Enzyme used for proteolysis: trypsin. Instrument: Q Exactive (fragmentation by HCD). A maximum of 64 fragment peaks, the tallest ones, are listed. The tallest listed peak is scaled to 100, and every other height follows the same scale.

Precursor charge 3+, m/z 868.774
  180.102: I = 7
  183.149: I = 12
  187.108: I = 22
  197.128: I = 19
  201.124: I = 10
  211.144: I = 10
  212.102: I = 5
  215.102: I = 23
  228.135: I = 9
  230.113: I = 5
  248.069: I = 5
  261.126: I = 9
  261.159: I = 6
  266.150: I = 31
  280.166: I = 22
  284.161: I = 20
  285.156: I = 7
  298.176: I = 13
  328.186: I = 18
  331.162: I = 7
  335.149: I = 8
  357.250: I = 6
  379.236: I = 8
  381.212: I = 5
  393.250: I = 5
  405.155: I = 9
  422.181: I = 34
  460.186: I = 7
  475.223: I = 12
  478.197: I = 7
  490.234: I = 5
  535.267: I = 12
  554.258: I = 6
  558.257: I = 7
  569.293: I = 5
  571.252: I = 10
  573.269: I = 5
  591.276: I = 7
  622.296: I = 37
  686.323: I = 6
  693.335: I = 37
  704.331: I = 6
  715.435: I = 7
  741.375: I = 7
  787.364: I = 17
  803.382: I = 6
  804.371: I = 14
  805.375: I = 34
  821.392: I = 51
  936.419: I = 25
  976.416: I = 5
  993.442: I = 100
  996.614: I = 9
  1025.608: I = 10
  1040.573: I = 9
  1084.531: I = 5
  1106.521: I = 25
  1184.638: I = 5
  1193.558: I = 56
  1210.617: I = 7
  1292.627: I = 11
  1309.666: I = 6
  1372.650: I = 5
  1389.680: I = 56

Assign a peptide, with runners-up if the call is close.
DVLM(ox)TQTPLSLPVSLGDQASISC(cam)R, very high, 98%

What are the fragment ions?
335.149 → y2
422.181 → y3
535.267 → y4
622.296 → y5
693.335 → y6
821.392 → y7
936.419 → y8
993.442 → y9
1106.521 → y10
1193.558 → y11
1292.627 → y12
1389.680 → y13
215.102 → b2
328.186 → b3
475.223 → b4
704.331 → b6
805.375 → b7
405.155 → y3-NH3
803.382 → y7-H2O
804.371 → y7-NH3
976.416 → y9-NH3
1372.650 → y13-NH3
558.257 → b5-H2O
686.323 → b6-H2O
741.375 → b7-CH4SO
787.364 → b7-H2O
1084.531 → b10-H2O
187.108 → a2
183.149 → internal-PL-CO
197.128 → internal-PV
201.124 → internal-LS
211.144 → internal-PL
212.102 → internal-TQ-H2O
230.113 → internal-TQ
248.069 → internal-SC(cam)
261.126 → internal-LM(ox)
266.150 → internal-PVS-H2O
280.166 → internal-PLS-H2O
284.161 → internal-PVS
298.176 → internal-PLS
331.162 → internal-TQT
478.197 → internal-M(ox)TQT
490.234 → internal-LM(ox)TQ
569.293 → internal-PVSLGD

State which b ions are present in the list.
b2, b3, b4, b6 and b7.

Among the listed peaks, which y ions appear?
y2, y3, y4, y5, y6, y7, y8, y9, y10, y11, y12 and y13.

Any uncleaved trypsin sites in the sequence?
Missed sites: 0.